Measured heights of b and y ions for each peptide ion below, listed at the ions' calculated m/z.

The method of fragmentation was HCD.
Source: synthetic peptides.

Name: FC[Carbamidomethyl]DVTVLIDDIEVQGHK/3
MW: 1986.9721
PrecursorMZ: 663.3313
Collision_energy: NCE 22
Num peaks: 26
147.1128 3 y1
308.1064 36 b2
405.7271 2 y7^2+
423.1333 11 b3
463.2405 3 y8^2+
469.2518 3 y4
520.7540 4 y9^2+
522.2017 8 b4
568.3202 4 y5
577.2960 7 y10^2+
633.8381 10 y11^2+
683.3723 11 y12^2+
697.3628 10 y6
722.3178 6 b6
733.8961 34 y13^2+
783.4303 17 y14^2+
810.4468 2 y7
835.4019 6 b7
840.9438 100 y15^2+
920.9591 19 y16^2+
921.4406 20 b16^2+
925.4738 4 y8
1040.5007 11 y9
1153.5848 4 y10
1178.5398 2 b10
1266.6688 3 y11

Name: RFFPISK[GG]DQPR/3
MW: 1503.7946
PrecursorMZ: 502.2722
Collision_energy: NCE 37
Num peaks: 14
175.1190 9 y1
272.1717 15 y2
274.6526 1 b4^2+
304.1768 12 b2
400.2303 24 y3
422.7172 1 y6^2+
451.2452 100 b3
515.2573 26 y4
548.2980 4 b4
661.3820 11 b5
748.4141 6 b6
757.3951 7 y5
844.4272 36 y6
957.5112 3 y7

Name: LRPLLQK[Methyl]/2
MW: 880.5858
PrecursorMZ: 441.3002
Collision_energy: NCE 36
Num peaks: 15
161.1284 69 y1
240.6683 1 b4^2+
270.1924 53 b2
289.1870 32 y2
297.2103 4 b5^2+
306.7076 19 y5^2+
361.2396 1 b6^2+
367.2452 4 b3
384.7581 9 y6^2+
402.2711 33 y3
480.3293 60 b4
515.3552 15 y4
593.4133 61 b5
612.4079 100 y5
721.4719 23 b6

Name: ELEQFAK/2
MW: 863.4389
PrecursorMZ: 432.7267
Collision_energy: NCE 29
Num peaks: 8
147.1128 56 y1
218.1499 63 y2
243.1339 10 b2
365.2183 76 y3
368.2054 9 y6^2+
493.2769 45 y4
622.3195 100 y5
735.4036 9 y6

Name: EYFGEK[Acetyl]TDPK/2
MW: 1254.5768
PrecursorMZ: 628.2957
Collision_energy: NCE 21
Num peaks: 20
147.1128 3 y1
244.1656 90 y2
293.1132 39 b2
359.1925 16 y3
380.1978 1 y6^2+
408.7085 9 y7^2+
440.1816 7 b3
460.2402 25 y4
482.2427 100 y8^2+
497.2031 2 b4
555.2429 2 b9^2+
563.7744 6 y9^2+
626.2457 3 b5
630.3457 40 y5
759.3883 14 y6
796.3512 3 b6
816.4098 75 y7
897.3989 2 b7
963.4782 47 y8
1012.4258 12 b8

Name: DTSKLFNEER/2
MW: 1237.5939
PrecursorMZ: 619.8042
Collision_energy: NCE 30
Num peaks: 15
175.1190 12 y1
217.0819 9 b2
304.1616 20 y2
432.2089 5 b4
433.2041 5 y3
468.2509 21 y7^2+
511.7669 28 y8^2+
545.2930 15 b5
547.2471 19 y4
562.2908 26 y9^2+
692.3614 4 b6
694.3155 83 y5
807.3995 100 y6
935.4945 17 y7
1022.5266 19 y8

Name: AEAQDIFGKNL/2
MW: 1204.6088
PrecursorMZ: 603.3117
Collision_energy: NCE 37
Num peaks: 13
132.1019 8 y1
201.0870 100 b2
246.1448 14 y2
272.1241 18 b3
374.2398 18 y3
431.2613 29 y4
515.2096 14 b5
578.3297 28 y5
628.2937 3 b6
691.4138 7 y6
806.4407 9 y7
1005.5364 9 y9
1074.5215 3 b10

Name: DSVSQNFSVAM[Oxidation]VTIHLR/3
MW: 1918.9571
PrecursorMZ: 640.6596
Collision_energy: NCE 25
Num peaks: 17
175.1190 14 y1
203.0663 14 b2
288.2030 3 y2
302.1347 5 b3
389.1667 3 b4
425.2619 5 y3
443.2524 5 y7^2+
528.3051 3 y9^2+
538.3460 3 y4
571.8212 11 y10^2+
639.3937 5 y5
645.3553 14 y11^2+
702.3768 24 y12^2+
766.4061 19 y13^2+
809.9221 100 y14^2+
859.4564 14 y15^2+
956.5346 5 y8

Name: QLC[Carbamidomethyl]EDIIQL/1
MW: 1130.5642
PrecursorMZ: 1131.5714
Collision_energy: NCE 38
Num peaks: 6
132.1019 3 y1
242.1499 100 b2
402.1806 34 b3
531.2231 9 b4
646.2501 33 b5
759.3342 7 b6

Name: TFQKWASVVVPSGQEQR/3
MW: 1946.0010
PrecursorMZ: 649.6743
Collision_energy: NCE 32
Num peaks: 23
175.1190 7 y1
249.1234 3 b2
303.1775 5 y2
377.1819 2 b3
401.1961 42 y7^2+
425.2163 2 b7^2+
432.2201 1 y3
450.7303 4 y8^2+
474.7505 4 b8^2+
505.2769 2 b4
524.2847 2 b9^2+
560.2787 2 y4
617.3002 9 y5
691.3562 2 b5
704.3322 18 y6
762.3933 4 b6
801.3849 100 y7
849.4254 7 b7
900.4534 8 y8
948.4938 17 b8
999.5218 3 y9
1047.5621 9 b9
1146.6306 2 b10

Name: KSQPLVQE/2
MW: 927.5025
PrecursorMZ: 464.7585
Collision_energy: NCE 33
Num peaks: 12
148.0604 85 y1
216.1343 8 b2
221.1264 3 b4^2+
276.1190 38 y2
277.6685 12 b5^2+
344.1928 68 b3
375.1874 8 y3
441.2456 53 b4
554.3297 100 b5
585.3243 12 y5
653.3981 78 b6
781.4567 12 b7

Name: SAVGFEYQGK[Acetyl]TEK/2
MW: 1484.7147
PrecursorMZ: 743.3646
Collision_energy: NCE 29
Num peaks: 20
147.1128 10 y1
159.0764 34 b2
258.1448 18 b3
276.1554 6 y2
315.1663 13 b4
377.2031 17 y3
448.2296 2 y7^2+
462.2347 6 b5
547.3086 8 y4
586.2852 8 y9^2+
604.3301 49 y5
605.7906 1 b11^2+
664.3301 9 y11^2+
732.3887 29 y6
895.4520 71 y7
1024.4945 63 y8
1171.5630 30 y9
1210.5739 7 b11
1228.5845 100 y10
1327.6528 8 y11

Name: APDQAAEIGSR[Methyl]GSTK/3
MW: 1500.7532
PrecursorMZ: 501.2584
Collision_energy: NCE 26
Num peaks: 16
147.1128 3 y1
169.0972 11 b2
284.1241 5 b3
353.6957 3 y7^2+
410.2378 13 y8^2+
412.1827 5 b4
474.7591 8 y9^2+
483.2198 5 b5
510.2776 26 y10^2+
545.7962 39 y11^2+
609.8255 24 y12^2+
667.3389 100 y13^2+
683.2995 5 b7
706.3842 8 y7
715.8654 24 y14^2+
819.4683 3 y8